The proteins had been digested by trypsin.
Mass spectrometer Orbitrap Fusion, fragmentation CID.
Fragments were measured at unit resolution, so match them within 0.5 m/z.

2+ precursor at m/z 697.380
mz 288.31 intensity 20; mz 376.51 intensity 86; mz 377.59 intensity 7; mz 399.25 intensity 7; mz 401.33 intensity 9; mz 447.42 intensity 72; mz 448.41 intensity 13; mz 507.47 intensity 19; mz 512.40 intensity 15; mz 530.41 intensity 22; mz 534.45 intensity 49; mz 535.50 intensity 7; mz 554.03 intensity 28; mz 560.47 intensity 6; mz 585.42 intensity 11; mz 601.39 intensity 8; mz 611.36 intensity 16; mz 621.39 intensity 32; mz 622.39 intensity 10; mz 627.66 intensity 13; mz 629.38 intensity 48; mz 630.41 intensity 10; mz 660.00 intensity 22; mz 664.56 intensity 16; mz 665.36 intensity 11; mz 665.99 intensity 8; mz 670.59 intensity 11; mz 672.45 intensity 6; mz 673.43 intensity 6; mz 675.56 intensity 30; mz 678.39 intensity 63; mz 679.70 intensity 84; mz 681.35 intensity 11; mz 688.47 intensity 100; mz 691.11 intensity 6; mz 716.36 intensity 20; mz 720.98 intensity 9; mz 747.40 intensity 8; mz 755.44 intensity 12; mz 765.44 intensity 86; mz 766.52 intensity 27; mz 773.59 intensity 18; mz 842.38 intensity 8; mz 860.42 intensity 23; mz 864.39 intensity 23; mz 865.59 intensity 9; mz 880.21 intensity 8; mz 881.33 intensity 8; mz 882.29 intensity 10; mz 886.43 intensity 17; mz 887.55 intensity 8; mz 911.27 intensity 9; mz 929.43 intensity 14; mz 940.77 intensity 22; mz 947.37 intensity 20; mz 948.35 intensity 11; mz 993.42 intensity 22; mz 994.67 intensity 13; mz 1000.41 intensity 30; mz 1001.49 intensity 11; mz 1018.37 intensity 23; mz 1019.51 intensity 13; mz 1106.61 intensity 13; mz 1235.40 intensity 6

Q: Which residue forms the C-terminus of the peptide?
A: Lysine [K].

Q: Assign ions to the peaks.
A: y1 +K[TMT6plex] = 376.51 | y2 +A = 447.42 | y3 +S = 534.45 | y4 +S = 621.39 | y5 +G = 678.39 | y6 +S = 765.44 | y7 +V = 864.39 | y8 +E = 993.42 | y9 +I = 1106.61 | y9++ = 554.03 | b2 +TW = 288.31 | b3 +I = 401.33 | b4 +E = 530.41 | b5 +V = 629.38 | b6 +S = 716.36 | b7 +G = 773.59 | b8 +S = 860.42 | b9 +S = 947.37 | b10 +A = 1018.37 | y6-H2O = 747.40 | b4-H2O = 512.40 | b5-H2O = 611.36 | b7-H2O = 755.44 | b8-H2O = 842.38 | b9-H2O = 929.43 | b10-H2O = 1000.41 | precursor-H2O++ = 688.47 | y1 isotope = 377.59 | y2 isotope = 448.41 | y3 isotope = 535.50 | y4 isotope = 622.39 | b5 isotope = 630.41 | y6 isotope = 766.52 | y7 isotope = 865.59 | b9 isotope = 948.35 | b10-H2O isotope = 1001.49 | b10 isotope = 1019.51

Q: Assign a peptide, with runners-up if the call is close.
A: TWIEVSGSSAK[TMT6plex] (confidence 99%)